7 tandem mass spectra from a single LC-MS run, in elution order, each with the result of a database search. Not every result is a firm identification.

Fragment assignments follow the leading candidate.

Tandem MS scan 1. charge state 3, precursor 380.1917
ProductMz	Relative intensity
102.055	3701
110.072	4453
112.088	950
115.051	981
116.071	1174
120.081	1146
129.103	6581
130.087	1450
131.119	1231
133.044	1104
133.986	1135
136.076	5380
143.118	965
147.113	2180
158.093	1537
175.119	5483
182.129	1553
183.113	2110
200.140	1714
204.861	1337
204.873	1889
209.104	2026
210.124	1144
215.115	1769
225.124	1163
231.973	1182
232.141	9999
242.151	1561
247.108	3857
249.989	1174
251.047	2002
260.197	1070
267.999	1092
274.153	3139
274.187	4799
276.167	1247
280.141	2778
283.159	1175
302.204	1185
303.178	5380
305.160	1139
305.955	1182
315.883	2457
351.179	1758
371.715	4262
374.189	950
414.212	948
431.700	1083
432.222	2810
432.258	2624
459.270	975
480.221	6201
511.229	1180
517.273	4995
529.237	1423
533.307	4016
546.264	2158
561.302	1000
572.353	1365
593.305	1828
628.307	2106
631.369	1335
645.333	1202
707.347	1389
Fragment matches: 175.119 [y1 +R] | 232.141 [y2 +G] | 303.178 [y3 +A] | 432.222 [y4 +E] | 546.264 [y5 +N] | 280.141 [b3 +AAH] | 351.179 [b4 +A] | 480.221 [b5 +E] | 593.305 [b6 +I] | 707.347 [b7 +N] | 158.093 [y1-NH3] | 215.115 [y2-NH3] | 414.212 [y4-H2O] | 529.237 [y5-NH3] | 374.189 [precursor-H2O+++] | 102.055 [imm E] | 110.072 [imm H] | 112.088 [imm R-NH3]
Sequence: AAHAEINEAGR
ID confidence: 99%
Competing matches: none found

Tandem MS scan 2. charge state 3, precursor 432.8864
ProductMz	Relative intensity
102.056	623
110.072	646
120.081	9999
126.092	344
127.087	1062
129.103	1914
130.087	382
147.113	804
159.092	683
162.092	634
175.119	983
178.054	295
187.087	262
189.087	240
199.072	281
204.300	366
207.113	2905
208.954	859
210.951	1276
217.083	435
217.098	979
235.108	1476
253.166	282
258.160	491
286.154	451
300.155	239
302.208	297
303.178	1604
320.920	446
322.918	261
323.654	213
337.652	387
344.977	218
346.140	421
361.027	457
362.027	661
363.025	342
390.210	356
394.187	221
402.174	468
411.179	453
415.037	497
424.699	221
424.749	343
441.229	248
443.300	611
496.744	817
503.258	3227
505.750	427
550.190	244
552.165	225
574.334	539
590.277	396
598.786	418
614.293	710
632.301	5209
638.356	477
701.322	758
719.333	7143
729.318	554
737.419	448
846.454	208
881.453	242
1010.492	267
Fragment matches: 147.113 [y1 +K] | 443.300 [y4 +PAK] | 881.453 [y8] | 441.229 [y8++] | 1010.492 [y9 +E] | 505.750 [y9++] | 598.786 [y10++ +W] | 286.154 [b2 +VW] | 129.103 [y1-H2O] | 130.087 [y1-NH3] | 496.744 [y9-H2O++] | 590.277 [y10-NH3++] | 258.160 [a2] | 102.056 [imm E] | 110.072 [imm H] | 159.092 [imm W]
Sequence: VWEDGEHPAKK selected as M+1
ID confidence: 80%
Competing matches: another sequence or form 20%

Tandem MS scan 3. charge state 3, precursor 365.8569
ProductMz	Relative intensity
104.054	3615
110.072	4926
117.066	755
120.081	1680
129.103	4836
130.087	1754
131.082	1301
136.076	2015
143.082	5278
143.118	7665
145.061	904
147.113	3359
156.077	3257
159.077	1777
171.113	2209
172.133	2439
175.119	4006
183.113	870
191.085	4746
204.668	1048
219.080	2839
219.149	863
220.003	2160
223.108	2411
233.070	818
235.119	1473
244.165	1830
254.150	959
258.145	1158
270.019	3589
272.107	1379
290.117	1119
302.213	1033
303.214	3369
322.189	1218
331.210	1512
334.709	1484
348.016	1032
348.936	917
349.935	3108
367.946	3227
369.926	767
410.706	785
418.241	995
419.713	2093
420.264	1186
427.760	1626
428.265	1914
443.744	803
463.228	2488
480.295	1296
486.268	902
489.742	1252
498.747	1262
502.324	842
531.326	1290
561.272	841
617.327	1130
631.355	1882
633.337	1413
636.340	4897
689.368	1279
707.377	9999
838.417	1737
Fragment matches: 147.113 [y1 +K] | 420.264 [y3 +K[Methyl]M] | 636.340 [y5 +SE] | 707.377 [y6 +A] | 838.417 [y7 +M] | 419.713 [y7++] | 463.228 [y8++ +S] | 498.747 [y9++ +A] | 171.113 [b2 +VA] | 258.145 [b3 +S] | 129.103 [y1-H2O] | 130.087 [y1-NH3] | 689.368 [y6-H2O] | 410.706 [y7-H2O++] | 489.742 [y9-H2O++] | 143.118 [a2] | 272.107 [int. ASM-H2O] | 290.117 [int. ASM] | 104.054 [imm M]
Sequence: VASMASEK[Methyl]MK
ID confidence: 85%
Competing matches: another sequence or form 15%

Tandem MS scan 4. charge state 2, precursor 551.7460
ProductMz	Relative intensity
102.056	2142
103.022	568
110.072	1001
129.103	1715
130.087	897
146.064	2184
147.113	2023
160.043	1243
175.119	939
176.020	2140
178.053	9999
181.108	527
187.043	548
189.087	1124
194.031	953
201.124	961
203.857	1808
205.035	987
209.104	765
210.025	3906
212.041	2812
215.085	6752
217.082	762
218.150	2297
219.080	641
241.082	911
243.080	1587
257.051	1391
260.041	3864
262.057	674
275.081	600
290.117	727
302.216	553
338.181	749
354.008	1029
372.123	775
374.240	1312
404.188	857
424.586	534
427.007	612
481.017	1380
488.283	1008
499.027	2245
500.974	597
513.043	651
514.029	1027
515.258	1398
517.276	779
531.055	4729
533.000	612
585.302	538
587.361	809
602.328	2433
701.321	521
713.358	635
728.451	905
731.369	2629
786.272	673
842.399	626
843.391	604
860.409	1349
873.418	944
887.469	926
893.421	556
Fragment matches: 147.113 [y1 +K] | 218.150 [y2 +A] | 374.240 [y4 +GV] | 488.283 [y5 +N] | 602.328 [y6 +N] | 731.369 [y7 +E] | 860.409 [y8 +E] | 243.080 [b2 +C[Pyro-carbamidomethyl]V] | 372.123 [b3 +E] | 786.272 [b7] | 129.103 [y1-H2O] | 130.087 [y1-NH3] | 201.124 [y2-NH3] | 585.302 [y6-NH3] | 713.358 [y7-H2O] | 842.399 [y8-H2O] | 843.391 [y8-NH3] | 215.085 [a2] | 102.056 [imm E]
Sequence: C[Pyro-carbamidomethyl]VEENNGVAK
ID confidence: 75%
Competing matches: another sequence or form 25%

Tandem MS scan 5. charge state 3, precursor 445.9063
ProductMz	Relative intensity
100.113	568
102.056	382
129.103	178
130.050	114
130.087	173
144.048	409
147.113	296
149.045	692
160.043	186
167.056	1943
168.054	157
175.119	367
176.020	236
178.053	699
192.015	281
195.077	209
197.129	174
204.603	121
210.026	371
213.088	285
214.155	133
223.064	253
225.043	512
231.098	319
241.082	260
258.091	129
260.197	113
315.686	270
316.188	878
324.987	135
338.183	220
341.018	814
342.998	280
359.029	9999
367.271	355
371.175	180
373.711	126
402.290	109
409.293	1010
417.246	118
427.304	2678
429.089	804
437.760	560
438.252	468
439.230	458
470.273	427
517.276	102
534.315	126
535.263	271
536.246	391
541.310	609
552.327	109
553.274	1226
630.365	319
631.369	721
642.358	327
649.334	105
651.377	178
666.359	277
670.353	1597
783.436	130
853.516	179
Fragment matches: 175.119 [y1 +R] | 338.183 [y2 +Y] | 439.230 [y3 +T] | 553.274 [y4 +N] | 666.359 [y5 +I] | 470.273 [b4] | 670.353 [b6 +GE[Methyl]] | 783.436 [b7 +I] | 535.263 [y4-H2O] | 536.246 [y4-NH3] | 649.334 [y5-NH3] | 642.358 [a6] | 102.056 [imm E]
Sequence: ARLEGE[Methyl]INTYR
ID confidence: 30%
Competing matches: ARLE[Methyl]GEINTYR 20%; AR[Methyl]LEGEINTYR 20%; another sequence or form 30%

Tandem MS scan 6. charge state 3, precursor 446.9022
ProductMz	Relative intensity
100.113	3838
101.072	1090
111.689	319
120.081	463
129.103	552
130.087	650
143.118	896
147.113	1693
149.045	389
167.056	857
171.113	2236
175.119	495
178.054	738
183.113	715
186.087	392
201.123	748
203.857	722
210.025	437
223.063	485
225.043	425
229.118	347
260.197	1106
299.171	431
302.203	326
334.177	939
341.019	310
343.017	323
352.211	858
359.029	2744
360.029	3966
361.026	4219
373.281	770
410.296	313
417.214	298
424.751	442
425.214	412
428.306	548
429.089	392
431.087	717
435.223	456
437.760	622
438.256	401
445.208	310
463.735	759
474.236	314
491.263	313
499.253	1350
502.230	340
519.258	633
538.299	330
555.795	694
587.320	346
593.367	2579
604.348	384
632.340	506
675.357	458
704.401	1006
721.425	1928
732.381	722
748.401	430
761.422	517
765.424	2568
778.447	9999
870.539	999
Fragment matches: 175.119 [y1 +R] | 425.214 [y3 +YS] | 538.299 [y4 +L] | 675.357 [y5 +H] | 732.381 [y6 +G] | 435.223 [y7++ +H] | 463.735 [y8++ +G] | 499.253 [y9++ +A] | 555.795 [y10++ +L] | 229.118 [b2 +EV] | 201.123 [a2]
Sequence: EVLAGHGHLYSR
ID confidence: 90%
Competing matches: none found

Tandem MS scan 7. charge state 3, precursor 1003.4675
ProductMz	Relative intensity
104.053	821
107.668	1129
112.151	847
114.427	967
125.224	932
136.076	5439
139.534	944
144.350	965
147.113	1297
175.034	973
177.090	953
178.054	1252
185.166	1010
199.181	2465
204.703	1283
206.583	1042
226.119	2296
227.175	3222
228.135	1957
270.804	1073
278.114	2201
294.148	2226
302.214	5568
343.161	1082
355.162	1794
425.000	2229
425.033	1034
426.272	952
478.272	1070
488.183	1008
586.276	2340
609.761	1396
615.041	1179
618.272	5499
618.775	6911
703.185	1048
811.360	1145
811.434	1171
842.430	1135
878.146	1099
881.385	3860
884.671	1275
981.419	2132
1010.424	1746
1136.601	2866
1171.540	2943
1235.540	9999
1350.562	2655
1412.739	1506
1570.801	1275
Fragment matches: 147.113 [y1 +K] | 294.148 [y2 +M[Oxidation]] | 478.272 [y4 +AL] | 881.385 [y8] | 1010.424 [y9 +E] | 1235.540 [y11 +PQ] | 618.272 [y11++] | 1350.562 [y12 +D] | 227.175 [b2 +LL] | 1136.601 [b11] | 1171.540 [y11-CH4SO] | 586.276 [y11-CH4SO++] | 609.761 [y11-NH3++] | 199.181 [a2] | 226.119 [int. PQ] | 228.135 [int. NL] | 278.114 [int. YN] | 343.161 [int. NLD] | 355.162 [int. PQE] | 104.053 [imm M] | 136.076 [imm Y] | 618.775 [y11++ isotope]
Sequence: LLVGAADGYLYMYNLDPQEGGEC[Carbamidomethyl]ALM[Oxidation]K selected as M+1
ID confidence: 70%
Competing matches: LLVGAADGYLYMYN[Deamidated]LDPQEGGEC[Carbamidomethyl]ALM[Oxidation]K 20%

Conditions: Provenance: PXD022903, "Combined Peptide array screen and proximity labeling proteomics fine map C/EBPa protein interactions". The sample was prepared from Homo sapiens. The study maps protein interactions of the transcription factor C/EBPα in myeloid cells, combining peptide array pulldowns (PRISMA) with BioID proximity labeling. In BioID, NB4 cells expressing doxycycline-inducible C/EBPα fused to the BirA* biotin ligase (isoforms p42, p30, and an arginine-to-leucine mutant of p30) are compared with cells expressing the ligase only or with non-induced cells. The proteins underwent trypsin digestion. The peptide ions were fragmented by HCD.